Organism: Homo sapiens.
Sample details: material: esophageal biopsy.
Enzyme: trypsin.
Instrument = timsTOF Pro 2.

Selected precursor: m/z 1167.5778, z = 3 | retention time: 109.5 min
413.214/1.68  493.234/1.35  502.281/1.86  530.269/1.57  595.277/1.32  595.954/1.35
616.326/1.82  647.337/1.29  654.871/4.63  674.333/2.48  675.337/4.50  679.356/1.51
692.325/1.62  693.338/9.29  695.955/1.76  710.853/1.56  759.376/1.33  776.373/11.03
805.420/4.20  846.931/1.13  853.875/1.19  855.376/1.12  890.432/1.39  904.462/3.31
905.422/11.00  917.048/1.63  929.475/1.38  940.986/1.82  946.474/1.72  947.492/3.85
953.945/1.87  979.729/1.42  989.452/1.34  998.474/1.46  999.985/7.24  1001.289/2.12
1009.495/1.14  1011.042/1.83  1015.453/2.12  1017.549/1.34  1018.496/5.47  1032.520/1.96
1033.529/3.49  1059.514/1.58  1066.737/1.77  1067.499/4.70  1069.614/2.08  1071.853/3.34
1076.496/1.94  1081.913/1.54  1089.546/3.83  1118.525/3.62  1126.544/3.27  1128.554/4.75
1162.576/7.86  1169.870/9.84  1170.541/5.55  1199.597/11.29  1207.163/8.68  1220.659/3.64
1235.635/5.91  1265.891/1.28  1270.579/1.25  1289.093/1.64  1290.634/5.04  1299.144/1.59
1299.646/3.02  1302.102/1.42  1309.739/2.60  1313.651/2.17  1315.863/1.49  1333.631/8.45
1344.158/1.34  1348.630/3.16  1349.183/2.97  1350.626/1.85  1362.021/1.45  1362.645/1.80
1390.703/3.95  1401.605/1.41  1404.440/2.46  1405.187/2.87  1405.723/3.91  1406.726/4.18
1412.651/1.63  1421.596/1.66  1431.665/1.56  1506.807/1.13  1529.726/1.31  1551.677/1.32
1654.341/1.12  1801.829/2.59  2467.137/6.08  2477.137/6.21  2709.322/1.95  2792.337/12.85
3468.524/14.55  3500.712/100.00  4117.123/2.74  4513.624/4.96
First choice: DYVNSLLVQGGVGSLPGTSNSM(+15.99)PPLDVENIQKR - 90%
Modifications: oxidation on M22
Monoisotopic mass: 3499.7617 Da
Mass error: -14.3 ppm
Matched intensity: 34%
Cleavages seen: 8 of 32
Species: Homo sapiens
What each peak is: y11^2 654.871; y18^2 999.985; y21^2 1128.554; y25^2 1299.144; y27^2 1405.187; b6 692.325; b7 805.420; b8 904.462; b9 1032.520; b10 1089.546; y25-NH3^2 1290.634; precursor 3500.712; y25^2 isotope 1299.646